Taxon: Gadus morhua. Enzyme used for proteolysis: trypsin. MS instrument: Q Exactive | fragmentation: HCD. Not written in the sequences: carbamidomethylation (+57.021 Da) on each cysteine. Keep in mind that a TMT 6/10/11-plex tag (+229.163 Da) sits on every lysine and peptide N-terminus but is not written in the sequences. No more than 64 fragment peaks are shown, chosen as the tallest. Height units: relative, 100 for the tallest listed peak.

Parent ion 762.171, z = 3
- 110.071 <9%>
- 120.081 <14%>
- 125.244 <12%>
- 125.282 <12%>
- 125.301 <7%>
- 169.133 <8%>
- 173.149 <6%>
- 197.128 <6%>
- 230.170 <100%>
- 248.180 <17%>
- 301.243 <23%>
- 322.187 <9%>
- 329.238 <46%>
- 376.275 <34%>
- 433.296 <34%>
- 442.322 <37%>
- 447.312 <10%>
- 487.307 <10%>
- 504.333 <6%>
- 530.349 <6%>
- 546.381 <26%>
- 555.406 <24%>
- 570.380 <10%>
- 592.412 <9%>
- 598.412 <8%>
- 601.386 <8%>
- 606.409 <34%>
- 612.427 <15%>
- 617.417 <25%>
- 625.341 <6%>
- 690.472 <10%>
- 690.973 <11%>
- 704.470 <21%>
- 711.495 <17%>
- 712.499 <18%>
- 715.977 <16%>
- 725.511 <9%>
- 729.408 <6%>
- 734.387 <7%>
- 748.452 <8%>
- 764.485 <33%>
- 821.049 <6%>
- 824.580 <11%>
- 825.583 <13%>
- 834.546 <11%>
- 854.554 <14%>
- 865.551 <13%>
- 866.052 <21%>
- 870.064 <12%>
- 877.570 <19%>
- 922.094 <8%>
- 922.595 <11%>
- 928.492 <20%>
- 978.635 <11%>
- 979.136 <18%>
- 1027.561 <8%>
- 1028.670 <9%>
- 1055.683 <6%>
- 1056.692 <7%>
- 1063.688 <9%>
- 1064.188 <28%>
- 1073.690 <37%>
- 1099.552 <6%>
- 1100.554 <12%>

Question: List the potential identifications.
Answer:
1. VLIGLEKPVLFALGK [99%]

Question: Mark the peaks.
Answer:
376.275,y1
433.296,y2
546.381,y3
617.417,y4
764.485,y5
877.570,y6
1073.690,y8
715.977,y9++
865.551,y12++
922.094,y13++
978.635,y14++
329.238,b1
442.322,b2
555.406,b3
612.427,b4
725.511,b5
854.554,b6
606.409,b7++
704.470,b9++
834.546,b11++
870.064,b12++
301.243,a1
169.133,internal-PV-CO
197.128,internal-PV
487.307,internal-EK
120.081,imm F
230.170,cleaved tag
866.052,y12++ isotope
922.595,y13++ isotope
979.136,y14++ isotope

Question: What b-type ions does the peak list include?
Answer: b1, b2, b3, b4, b5, b6, b7, b9, b11 and b12.

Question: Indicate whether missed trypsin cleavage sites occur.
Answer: None were missed.

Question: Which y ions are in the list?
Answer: y1, y2, y3, y4, y5, y6, y8, y9, y12, y13 and y14.

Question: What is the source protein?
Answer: Phospholysine phosphohistidine inorganic pyrophosphate phosphatase (LHPP, A0A8C5F8Z3), residues 143 to 157.